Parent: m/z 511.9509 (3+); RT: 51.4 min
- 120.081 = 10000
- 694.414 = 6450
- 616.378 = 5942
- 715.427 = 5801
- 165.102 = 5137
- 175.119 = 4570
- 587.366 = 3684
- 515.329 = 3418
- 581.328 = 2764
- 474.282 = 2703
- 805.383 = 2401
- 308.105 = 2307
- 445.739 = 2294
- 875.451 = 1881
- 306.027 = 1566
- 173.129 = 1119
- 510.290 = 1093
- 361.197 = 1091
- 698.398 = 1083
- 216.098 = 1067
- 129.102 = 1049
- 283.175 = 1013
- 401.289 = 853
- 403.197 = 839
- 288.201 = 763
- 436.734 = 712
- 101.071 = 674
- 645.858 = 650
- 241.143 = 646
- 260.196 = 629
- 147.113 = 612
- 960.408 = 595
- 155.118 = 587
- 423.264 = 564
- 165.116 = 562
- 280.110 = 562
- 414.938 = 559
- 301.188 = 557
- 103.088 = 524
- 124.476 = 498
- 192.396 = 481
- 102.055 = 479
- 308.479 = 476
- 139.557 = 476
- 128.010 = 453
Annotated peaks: 175.12 y1 +R; 288.20 y2 +I; 401.29 y3 +L; 515.33 y4 +N; 616.38 y5 +T; 645.86 y10(2+); 805.38 b6; 403.20 b6(2+); 102.06 Imm-E; 120.08 Imm-F
Match: DKRFEELTNLIR [confident, 99%]
Precursor mass error: -0.1 ppm
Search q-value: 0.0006
Measured neutral mass: 1532.831 Da
Probably mixed in: AGSILASYLK (2+, m/z 511.80): 147.11 y1; 216.10 b3; 260.20 y2; 510.29 y4; 581.33 y5; 694.41 y6

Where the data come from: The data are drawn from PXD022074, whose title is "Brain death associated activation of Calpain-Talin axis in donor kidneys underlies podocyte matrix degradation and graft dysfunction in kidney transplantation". The sample comes from Homo sapiens. Sample details: run type: fraction series; material: kidney cortex biopsy, pooled; fraction: gel slice 07. Digest: trypsin. Data acquired on Q Exactive HF.